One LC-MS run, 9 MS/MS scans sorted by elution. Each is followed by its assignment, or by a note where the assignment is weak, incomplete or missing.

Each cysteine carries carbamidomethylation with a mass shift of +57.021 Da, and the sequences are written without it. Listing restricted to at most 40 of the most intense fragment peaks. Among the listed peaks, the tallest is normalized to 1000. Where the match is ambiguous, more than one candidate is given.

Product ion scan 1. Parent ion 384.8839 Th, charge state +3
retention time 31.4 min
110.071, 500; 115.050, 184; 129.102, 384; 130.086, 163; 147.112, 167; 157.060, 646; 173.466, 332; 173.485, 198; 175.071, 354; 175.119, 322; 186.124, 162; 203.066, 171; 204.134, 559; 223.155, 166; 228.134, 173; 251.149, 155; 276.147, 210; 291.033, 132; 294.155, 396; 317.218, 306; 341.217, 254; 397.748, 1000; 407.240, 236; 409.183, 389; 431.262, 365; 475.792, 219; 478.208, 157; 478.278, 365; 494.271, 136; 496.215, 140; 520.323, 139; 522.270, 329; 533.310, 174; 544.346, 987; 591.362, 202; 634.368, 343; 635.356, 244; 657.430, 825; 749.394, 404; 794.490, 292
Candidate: SDGVHIINIGK
Chance of being right: 0.99
Close rivals: -
Modified residues: none
Elemental formula: C50H85N15O16
Precursor error: -0.0 ppm
From protein: Small ribosomal subunit protein uS2A (rps0a, B6K180)
Protein's organism: Schizosaccharomyces japonicus
Neutral mass: 1151.630 Da
Peak identities:
397.748 y7^2+
544.346 y5
657.430 y6
204.134 y2
110.071 immonium H
294.155 int. GVH
409.183 int. DGVH
129.102 y1-18
478.278 int. HIIN
431.262 y4
175.071 a2
317.218 y3
794.490 y7
341.217 int. IIN
407.240 int. GVHI
475.792 y9^2+
533.310 y10^2+
228.134 int. IN
203.066 b2
147.112 y1
223.155 int. HI-28
130.086 y1-17
186.124 y2-18
478.208 b5-18
251.149 int. HI
496.215 b5

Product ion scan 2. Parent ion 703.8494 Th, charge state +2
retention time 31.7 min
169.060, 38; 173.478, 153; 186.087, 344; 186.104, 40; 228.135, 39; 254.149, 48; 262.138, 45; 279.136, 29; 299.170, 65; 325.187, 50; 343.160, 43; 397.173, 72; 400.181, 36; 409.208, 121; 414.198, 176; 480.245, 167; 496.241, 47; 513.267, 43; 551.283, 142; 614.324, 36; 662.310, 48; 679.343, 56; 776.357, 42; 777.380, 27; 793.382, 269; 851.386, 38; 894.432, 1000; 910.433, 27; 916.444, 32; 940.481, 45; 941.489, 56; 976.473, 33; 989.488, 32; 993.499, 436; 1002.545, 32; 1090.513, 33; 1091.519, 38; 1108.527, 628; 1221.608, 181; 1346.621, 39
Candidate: ANLDVTNQAAFDK
Chance of being right: 0.99
Close rivals: -
Modified residues: none
Elemental formula: C60H95N17O22
Precursor error: +0.3 ppm
Neutral mass: 1405.684 Da
Peak identities:
894.432 y8
1108.527 y10
993.499 y9
186.087 b2
793.382 y7
1221.608 y11
414.198 b4
480.245 y4
551.283 y5
409.208 y3
397.173 b4-17
299.170 b3
679.343 y6
662.310 y6-17
496.241 b5-17
262.138 y2
343.160 int. NLD
513.267 b5
776.357 y7-17
228.135 int. NL
1091.519 y10-18 isotope
169.060 b2-17
976.473 y9-17
1090.513 y10-18
910.433 b9-17

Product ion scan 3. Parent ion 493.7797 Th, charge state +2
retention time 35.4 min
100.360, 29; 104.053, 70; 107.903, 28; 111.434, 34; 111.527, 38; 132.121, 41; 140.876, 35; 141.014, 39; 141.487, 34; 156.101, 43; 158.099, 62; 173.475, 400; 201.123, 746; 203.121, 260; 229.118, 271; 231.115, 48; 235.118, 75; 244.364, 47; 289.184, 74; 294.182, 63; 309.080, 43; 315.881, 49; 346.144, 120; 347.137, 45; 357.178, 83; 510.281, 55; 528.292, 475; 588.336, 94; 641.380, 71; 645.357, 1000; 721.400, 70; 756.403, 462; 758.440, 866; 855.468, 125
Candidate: DIIGADLAAK
Chance of being right: 0.90
Close rivals: -
Modified residues: none
Elemental formula: C43H75N11O15
Precursor error: +0.4 ppm
From protein: Phosphoribosylaminoimidazole-succinocarboxamide synthase (ade7, B6K296)
Protein's organism: Schizosaccharomyces japonicus
Neutral mass: 985.545 Da
Peak identities:
645.357 y7
758.440 y8
201.123 a2
229.118 b2
588.336 y6
357.178 int. IGAD
289.184 y3
Likely co-fragmented peptide: MVDIPHFK (2+, m/z 493.76): b2 231.115, y2 294.182, b3 346.144, y4 528.292, y5 641.380, y6 756.403, y7 855.468

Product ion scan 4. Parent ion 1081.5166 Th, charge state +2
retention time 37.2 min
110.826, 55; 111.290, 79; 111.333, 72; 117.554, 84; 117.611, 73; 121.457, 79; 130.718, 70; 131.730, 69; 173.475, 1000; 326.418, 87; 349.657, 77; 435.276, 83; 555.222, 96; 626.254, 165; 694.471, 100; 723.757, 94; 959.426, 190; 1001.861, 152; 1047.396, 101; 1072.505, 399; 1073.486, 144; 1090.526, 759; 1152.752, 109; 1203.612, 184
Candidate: TNDSHASFVLPGYQQGPTSR
Chance of being right: 0.60
Close rivals: -
Neutral mass: 2161.019 Da
Peak identities:
1090.526 y10
1072.505 b10
959.426 b9
1203.612 y11
626.254 b6
1073.486 y10-17
555.222 b5

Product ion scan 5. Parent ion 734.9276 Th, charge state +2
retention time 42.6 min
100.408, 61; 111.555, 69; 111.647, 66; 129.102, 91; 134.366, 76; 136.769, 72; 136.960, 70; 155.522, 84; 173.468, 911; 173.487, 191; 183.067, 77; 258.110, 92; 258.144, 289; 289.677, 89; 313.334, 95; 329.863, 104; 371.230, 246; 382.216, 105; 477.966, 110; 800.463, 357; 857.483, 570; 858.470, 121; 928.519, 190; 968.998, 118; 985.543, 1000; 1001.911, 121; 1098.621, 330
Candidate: SVAIIGAGPSGLVTAR
Chance of being right: 0.90
Close rivals: -
Modified residues: none
Elemental formula: C64H113N19O20
Precursor error: -0.2 ppm
From protein: Flavin dependent monooxygenase (fmo1, B6K799)
Protein's organism: Schizosaccharomyces japonicus
Neutral mass: 1467.841 Da
Peak identities:
985.543 y11
857.483 y9
800.463 y8
1098.621 y12
258.144 b3
371.230 b4
928.519 y10

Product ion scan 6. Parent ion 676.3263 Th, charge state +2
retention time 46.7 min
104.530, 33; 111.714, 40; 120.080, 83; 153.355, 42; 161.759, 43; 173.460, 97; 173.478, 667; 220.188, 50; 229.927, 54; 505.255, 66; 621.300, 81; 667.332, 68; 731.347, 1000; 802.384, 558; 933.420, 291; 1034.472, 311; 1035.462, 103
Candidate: LGFTMAPEGSWR
Chance of being right: 0.90
Close rivals: -
Modified residues: none
Elemental formula: C61H90N16O17S
Precursor error: -0.7 ppm
From protein: Saccharopine dehydrogenase [NAD(+), L-lysine-forming] (lys3, B6K2C0)
Protein's organism: Schizosaccharomyces japonicus
Neutral mass: 1350.638 Da
Peak identities:
731.347 y6
802.384 y7
1034.472 y9
933.420 y8
120.080 immonium F
621.300 b6
667.332 parent-18^2+
505.255 y4

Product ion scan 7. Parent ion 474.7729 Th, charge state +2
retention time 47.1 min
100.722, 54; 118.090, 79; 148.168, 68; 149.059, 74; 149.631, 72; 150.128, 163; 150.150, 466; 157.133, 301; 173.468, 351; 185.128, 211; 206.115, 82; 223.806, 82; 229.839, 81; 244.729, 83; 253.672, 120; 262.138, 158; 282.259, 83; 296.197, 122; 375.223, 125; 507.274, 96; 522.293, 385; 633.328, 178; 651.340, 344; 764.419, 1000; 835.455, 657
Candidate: LALEFLDK
Chance of being right: 0.99
Close rivals: -
Modified residues: none
Elemental formula: C45H73N9O13
Precursor error: -1.6 ppm
From protein: Vacuolar proton pump subunit B (vma2, B6JXJ4)
Protein's organism: Schizosaccharomyces japonicus
Neutral mass: 947.531 Da
Peak identities:
764.419 y6
835.455 y7
522.293 y4
651.340 y5
157.133 a2
185.128 b2
633.328 y5-18
262.138 y2
375.223 y3

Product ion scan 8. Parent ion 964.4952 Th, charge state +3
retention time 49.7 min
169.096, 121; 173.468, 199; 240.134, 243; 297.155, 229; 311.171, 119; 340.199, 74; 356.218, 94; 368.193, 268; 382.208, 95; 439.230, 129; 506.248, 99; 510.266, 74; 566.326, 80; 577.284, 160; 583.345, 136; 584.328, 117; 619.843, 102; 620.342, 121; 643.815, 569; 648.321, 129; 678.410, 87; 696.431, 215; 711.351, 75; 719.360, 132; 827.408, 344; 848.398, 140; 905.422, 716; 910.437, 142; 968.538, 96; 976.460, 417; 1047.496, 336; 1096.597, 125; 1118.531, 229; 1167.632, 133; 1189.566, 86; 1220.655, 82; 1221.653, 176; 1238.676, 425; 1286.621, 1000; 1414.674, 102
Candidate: ELLLNIGSGAGAAAPAAGAPAAAAGEAAAEETK
Chance of being right: 0.99
Close rivals: -
Modified residues: none
Elemental formula: C123H203N35O45
Precursor error: -1.2 ppm
From protein: 60S acidic ribosomal protein Rpp1-1 (rpp1a, B6JXU8)
Protein's organism: Schizosaccharomyces japonicus
Neutral mass: 2890.464 Da
Peak identities:
1286.621 y14
905.422 y9
643.815 y14^2+
1238.676 b14
976.460 y10
827.408 y19^2+
1047.496 y11
368.193 int. PAAGA
240.134 int. AAP
297.155 int. PAAG
1118.531 y12
696.431 b6
1221.653 b14-17
577.284 y5
848.398 y8
583.345 b5
1167.632 b13
719.360 y7
648.321 y6
439.230 int. PAAAAG
1096.597 b12
169.096 int. AP
311.171 int. AAAP
1414.674 y16
506.248 y4
968.538 b10
382.208 int. PAAAA
356.218 b3
1189.566 y13
1220.655 b14-18

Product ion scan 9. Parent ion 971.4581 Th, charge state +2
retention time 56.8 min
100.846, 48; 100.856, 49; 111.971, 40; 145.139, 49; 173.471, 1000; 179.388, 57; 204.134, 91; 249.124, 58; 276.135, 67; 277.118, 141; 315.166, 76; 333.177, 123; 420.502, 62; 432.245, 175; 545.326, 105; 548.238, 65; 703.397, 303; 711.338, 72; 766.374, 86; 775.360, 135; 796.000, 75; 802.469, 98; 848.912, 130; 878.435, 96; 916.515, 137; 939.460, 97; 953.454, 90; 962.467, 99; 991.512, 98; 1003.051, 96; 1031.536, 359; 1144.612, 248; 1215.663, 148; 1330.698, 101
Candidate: FESTM[+15.9949]DALDNVSALVEGK
Chance of being right: 0.99
Close rivals: -
Modified residues: oxidation on M5
Elemental formula: C82H132N20O32S
Precursor error: -1.1 ppm
From protein: Nucleolar protein 58 (nop58, B6JWG8)
Protein's organism: Schizosaccharomyces japonicus
Neutral mass: 1940.902 Da
Peak identities:
1031.536 y10
703.397 y7
1144.612 y11
432.245 y4
1215.663 y12
277.118 b2
916.515 y9
333.177 y3
545.326 y5
1330.698 y13
962.467 parent-18^2+
802.469 y8
939.460 parent-64^2+
204.134 y2
315.166 y3-18
548.238 b5-64
249.124 a2

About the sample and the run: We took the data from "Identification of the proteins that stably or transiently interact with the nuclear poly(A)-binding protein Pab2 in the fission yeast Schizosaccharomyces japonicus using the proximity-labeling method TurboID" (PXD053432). The sample derives from Schizosaccharomyces japonicus. Digestion protease: trypsin. The fragmentation method was HCD, and the measurements were made on Orbitrap Fusion.